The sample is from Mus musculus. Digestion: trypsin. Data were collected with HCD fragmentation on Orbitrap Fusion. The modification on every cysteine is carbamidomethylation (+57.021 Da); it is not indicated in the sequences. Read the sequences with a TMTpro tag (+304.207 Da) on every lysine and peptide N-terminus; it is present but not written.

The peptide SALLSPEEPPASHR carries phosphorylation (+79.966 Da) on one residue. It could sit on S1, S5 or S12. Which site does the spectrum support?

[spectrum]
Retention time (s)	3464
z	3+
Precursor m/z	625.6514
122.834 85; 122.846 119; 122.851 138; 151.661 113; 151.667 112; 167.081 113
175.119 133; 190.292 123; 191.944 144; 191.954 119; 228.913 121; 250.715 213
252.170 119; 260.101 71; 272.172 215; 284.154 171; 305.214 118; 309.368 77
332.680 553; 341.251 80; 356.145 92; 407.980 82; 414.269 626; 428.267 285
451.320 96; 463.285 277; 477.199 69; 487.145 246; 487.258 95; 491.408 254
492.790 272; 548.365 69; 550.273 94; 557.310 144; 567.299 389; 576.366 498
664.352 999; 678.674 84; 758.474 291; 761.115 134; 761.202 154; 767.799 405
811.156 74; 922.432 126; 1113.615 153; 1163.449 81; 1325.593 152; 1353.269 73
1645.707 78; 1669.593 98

S5 accounts for b2 at 463.285 and b3 at 576.366, which S1 cannot do. For y6 2+ at 332.680, y5 at 567.299 and y6 at 664.352, S5 gives a match and placement on S12 gives none. Site = S5; peptide = SALLS(+79.97)PEEPPASHR.

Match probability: 99%
Ion assignments: 175.119 (y1), 567.299 (y5), 284.154 (y5 2+), 664.352 (y6), 332.680 (y6 2+), 922.432 (y8), 463.285 (b2), 576.366 (b3), 550.273 (y5-NH3), 758.474 (b5-H3PO4), 1113.615 (b8-H3PO4), 356.145 (internal PEE), 305.214 (cleaved tag)